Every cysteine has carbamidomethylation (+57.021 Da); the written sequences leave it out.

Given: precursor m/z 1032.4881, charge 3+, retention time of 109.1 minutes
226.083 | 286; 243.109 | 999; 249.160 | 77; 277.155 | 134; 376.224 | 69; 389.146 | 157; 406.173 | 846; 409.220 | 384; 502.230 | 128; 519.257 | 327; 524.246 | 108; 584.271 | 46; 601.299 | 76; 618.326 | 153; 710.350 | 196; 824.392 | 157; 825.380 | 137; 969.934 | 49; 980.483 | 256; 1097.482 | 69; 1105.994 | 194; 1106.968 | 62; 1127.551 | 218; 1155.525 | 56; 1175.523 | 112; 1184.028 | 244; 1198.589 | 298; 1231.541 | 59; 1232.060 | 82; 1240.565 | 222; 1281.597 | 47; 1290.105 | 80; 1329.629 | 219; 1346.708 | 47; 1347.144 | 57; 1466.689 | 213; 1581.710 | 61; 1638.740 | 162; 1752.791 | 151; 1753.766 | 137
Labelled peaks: y3 +SFR at 409.220, y4 +D at 524.246, y6 +SV at 710.350, y7 +N at 824.392, y9 +GV at 980.483, y10 +F at 1127.551, y11 +A at 1198.589, y12 +M at 1329.629, y13 +H at 1466.689, y14 +D at 1581.710, y15 +G at 1638.740, y16 +N at 1752.791, b2 +NQ at 243.109, b3 +Y at 406.173, b4 +L at 519.257, b5 +V at 618.326, b2-NH3 at 226.083, b3-NH3 at 389.146, b4-NH3 at 502.230, b5-NH3 at 601.299, int YL-CO at 249.160, int YL at 277.155, int YLV at 376.224
Best match: NQYLVLGVGT(-h2o)NW(ox)NGDHMAFGVNSVDSFR - 40%; none of these - 60%
Neutral mass: 3094.442 Da

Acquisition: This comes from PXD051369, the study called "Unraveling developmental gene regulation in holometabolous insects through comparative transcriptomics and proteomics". The sample was taken from Bombyx mori. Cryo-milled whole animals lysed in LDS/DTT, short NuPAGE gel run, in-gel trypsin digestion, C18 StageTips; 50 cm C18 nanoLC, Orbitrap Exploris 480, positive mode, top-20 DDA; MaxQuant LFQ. Sample conditions: material: whole animal; time: egg, freshly laid (white); stage: egg. The peptides result from digestion with trypsin. MS2 spectra: HCD, acquired on Orbitrap Exploris 480.